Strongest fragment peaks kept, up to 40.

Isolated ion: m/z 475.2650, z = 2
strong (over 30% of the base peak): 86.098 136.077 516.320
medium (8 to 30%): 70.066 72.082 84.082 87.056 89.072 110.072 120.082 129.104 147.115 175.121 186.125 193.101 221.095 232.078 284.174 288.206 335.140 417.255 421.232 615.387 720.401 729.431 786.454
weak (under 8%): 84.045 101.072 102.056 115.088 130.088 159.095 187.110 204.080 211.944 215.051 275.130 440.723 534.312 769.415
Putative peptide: YGNVVELR [99%]
Formula: C42H68N12O13
Matched intensity: 61%
Bond coverage: 7 of 7
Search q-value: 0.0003
From protein: Ras GTPase-activating protein-binding protein 1 (G3BP1, Q13283)
Measured neutral mass: 948.515 Da
Termini: one end was not made by the enzyme
What each peak is:
- V immonium, 72.082
- E-H2O immonium, 84.045
- L/I immonium, 86.098
- N immonium, 87.056
- E immonium, 102.056
- Y immonium, 136.077
- y1, 175.121
- a2, 193.101
- b2, 221.095
- y2, 288.206
- b3, 335.140
- y3, 417.255
- y4, 516.320
- y5, 615.387
- y6, 729.431
- y7, 786.454

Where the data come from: The material is from Homo sapiens. The sample: strain: HK-2; material: cells. Digestion protease: trypsin. Acquisition: HCD on Q Exactive.